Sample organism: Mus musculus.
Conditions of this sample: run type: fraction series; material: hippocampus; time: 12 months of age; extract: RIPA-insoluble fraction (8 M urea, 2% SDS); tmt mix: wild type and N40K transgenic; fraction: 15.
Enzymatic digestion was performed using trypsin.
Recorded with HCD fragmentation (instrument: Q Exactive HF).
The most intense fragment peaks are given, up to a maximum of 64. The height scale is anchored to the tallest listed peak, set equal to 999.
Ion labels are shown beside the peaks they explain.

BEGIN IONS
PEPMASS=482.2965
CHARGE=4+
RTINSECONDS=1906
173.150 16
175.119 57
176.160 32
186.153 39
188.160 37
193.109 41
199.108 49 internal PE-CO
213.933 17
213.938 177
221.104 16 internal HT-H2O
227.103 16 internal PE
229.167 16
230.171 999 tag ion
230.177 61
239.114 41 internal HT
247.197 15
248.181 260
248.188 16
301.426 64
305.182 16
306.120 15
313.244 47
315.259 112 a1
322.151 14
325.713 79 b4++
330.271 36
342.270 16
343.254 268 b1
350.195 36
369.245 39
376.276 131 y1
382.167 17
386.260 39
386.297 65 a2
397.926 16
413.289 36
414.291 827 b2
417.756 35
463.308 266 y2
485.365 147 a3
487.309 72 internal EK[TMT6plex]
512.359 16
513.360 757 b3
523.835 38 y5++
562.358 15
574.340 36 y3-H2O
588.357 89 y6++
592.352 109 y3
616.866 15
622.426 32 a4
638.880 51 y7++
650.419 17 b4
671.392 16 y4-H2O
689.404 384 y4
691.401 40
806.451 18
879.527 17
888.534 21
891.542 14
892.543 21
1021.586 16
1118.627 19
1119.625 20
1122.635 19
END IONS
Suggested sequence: [TMT6plex]-IAVHTEK[TMT6plex]PESK[TMT6plex]
Posterior probability: 0.99
Modified residues: a TMT 6/10/11-plex tag on the N-terminus, a TMT 6/10/11-plex tag on K7 and a TMT 6/10/11-plex tag on K11; Formula: C78[13C]12H151N18[15N]3O24; Calculated mass: 1925.1554 Da; Precursor error: +0.8 ppm; Intensity explained: 76%; Backbone bonds with an ion: 10 of 10; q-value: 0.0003; Protein match: Inactive tyrosine-protein kinase PEAK1 (Peak1, Q69Z38); Protein positions: 429-439; Organism: Mus musculus; Precursor neutral mass: 1925.157 Da